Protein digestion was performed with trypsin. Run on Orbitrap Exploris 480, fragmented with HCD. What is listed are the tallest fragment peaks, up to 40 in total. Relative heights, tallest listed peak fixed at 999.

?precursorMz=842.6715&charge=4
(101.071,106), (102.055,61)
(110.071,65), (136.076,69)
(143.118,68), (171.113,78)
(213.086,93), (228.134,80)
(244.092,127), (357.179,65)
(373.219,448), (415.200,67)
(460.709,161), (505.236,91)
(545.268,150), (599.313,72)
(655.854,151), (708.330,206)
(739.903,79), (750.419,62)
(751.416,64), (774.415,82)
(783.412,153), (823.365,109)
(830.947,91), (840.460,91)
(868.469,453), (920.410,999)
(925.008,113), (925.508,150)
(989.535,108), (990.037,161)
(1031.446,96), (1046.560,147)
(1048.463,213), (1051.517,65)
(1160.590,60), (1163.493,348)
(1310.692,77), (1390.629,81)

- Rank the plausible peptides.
  M(+15.99)PAVHGAPIHIGLPASIGIENLDQPDYGDPTR, probability 99%

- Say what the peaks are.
  373.219 y3, 545.268 y5, 708.330 y6, 823.365 y7, 920.410 y8, 460.709 y8²⁺, 1048.463 y9, 1163.493 y10, 1390.629 y12, 415.200 b4, 599.313 b12²⁺, 1310.692 b13, 655.854 b13²⁺, 739.903 b15²⁺, 783.412 b16²⁺, 868.469 b18²⁺, 925.008 b19²⁺, 989.535 b20²⁺, 1046.560 b21²⁺, 1031.446 y9-NH3, 774.415 b16-H2O²⁺, 830.947 b17-H2O²⁺, 143.118 internal AV-CO, 171.113 internal AV, 213.086 internal PD, 228.134 internal NL, 244.092 internal EN, 357.179 internal IEN, 101.071 imm. Q, 102.055 imm. E, 110.071 imm. H, 136.076 imm. Y, 925.508 b19²⁺ isotope, 990.037 b20²⁺ isotope

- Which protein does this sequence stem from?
  Putative hydro-lyase RL2444 (RL2444, Q1MGI5, Rhizobium johnstonii), residues 189 to 220 (shared; other genes: 2).

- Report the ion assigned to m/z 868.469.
  The signal at m/z 868.469 is annotated b18²⁺: the first 18 residues (MPAVHGAPIHIGLPASIG), charge 2+.

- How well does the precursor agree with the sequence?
  The calculated m/z comes out at 842.6739, for an error of -2.9 ppm.